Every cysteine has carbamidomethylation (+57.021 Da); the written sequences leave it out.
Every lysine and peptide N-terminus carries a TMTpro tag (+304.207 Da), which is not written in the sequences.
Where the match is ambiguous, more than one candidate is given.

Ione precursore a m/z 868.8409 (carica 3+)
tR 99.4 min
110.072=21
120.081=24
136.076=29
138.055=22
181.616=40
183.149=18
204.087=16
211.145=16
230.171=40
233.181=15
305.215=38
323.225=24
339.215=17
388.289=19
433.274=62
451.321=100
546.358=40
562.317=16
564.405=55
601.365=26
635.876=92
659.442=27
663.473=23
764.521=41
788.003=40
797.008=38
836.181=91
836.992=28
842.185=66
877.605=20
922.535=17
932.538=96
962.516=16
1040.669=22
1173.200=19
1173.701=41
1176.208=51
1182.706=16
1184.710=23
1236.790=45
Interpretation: QILSADLRS[Phospho]PVYLTVLK
Assignment confidence: very high
Elemental formula: C104[13C]14H201N24[15N]4O34P
Calculated mass: 2603.4949 Da
Precursor error: +2.3 ppm
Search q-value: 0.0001
Source protein: Puromycin-sensitive aminopeptidase (Npepps, Q11011)
Residues: 738-754
Neutral mass: 2603.501 Da
Order taken from the database: S4-D6, L7-R8, P10-V11
Peak annotations: 136.08: Imm-Y, 305.22: intact tag, 433.27: b1, 451.32: y1, 546.36: b2, 564.41: y2, 601.37: b8^2, 635.88: b9-H3PO4^2, 659.44: b3, 663.47: y3, 764.52: y4, 788.00: y11-H3PO4^2, 836.18: prec-H3PO4^3, 836.99: y11^2, 877.61: y5, 922.54: b14-H3PO4^2, 932.54: b6, 962.52: b14-H2O^2, 1040.67: y6, 1236.79: y8

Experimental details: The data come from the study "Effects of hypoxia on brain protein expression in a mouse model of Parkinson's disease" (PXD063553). The sample was obtained from Mus musculus. Conditions of this sample: strain: C57BL/6J; material: substantia nigra; extract: phosphopeptide enrichment (Fe-NTA); method: TMTpro multiplex, Orbitrap LC-MS/MS; mixed conditions: alpha-synuclein monomer or preformed fibril injection, normoxia (21% oxygen) or hypoxia (11% oxygen). The protease used was trypsin. Fragmentation | HCD.